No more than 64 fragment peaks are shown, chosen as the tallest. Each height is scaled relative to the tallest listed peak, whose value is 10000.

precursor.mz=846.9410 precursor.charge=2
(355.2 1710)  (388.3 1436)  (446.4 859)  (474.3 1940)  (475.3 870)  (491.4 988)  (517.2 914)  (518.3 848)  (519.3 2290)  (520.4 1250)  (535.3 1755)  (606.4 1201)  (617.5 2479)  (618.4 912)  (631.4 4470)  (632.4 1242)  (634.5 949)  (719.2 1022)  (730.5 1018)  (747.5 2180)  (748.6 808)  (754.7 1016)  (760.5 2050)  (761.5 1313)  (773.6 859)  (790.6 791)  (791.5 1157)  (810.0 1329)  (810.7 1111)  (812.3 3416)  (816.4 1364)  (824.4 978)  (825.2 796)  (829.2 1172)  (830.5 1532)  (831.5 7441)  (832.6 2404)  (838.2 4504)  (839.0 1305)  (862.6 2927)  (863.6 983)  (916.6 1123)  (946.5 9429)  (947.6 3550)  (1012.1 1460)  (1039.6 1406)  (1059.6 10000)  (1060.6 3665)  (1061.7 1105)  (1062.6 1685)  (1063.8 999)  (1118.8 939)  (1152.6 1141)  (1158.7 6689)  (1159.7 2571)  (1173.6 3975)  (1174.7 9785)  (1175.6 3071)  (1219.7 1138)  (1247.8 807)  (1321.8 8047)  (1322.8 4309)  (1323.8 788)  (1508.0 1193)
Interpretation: (cam)-KWYVIDAEGQTLGR
Est. probability: 50%
Not ruled out: K(cam)WYVIDAEGQTLGR (confidence 35%)
Same sequence; the site is what is uncertain.
Protein: Large ribosomal subunit protein uL13 (rplM, A6QJ60); Protein's organism: Staphylococcus aureus; Measured neutral mass: 1691.867 Da
Annotated peaks, taking the likeliest candidate:
355.2  b2-NH3
446.4  y4
535.3  b3
606.4  a4
617.5  b4-NH3
618.4  b4-NH3 13C
631.4  y6
632.4  y6 13C
634.5  b4
730.5  b5-NH3
747.5  b5
748.6  b5 13C
754.7  y13^2
760.5  y7
761.5  y7 13C
831.5  y8
832.6  y8 13C
838.2  prec-H2O^2
862.6  b6
863.6  b6 13C
946.5  y9
947.6  y9 13C
1059.6  y10
1060.6  y10 13C
1062.6  b8
1158.7  y11
1159.7  y11 13C
1219.7  a10
1247.8  b10
1321.8  y12
1322.8  y12 13C

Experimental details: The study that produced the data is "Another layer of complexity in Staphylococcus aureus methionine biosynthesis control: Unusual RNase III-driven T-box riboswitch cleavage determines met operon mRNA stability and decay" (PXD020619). The sample derives from Staphylococcus aureus subsp. aureus str. Newman. Sample conditions: strain: Newman; material: cells; medium: chemically defined medium without methionine; treatment: methionine addition after methionine deprivation; dose: 10 mM methionine; time: 240 min after methionine addition; method: Orbitrap Elite, label-free. The proteins underwent trypsin digestion. How were the ions fragmented? By CID. Expect fragment mass errors of up to 0.5 m/z.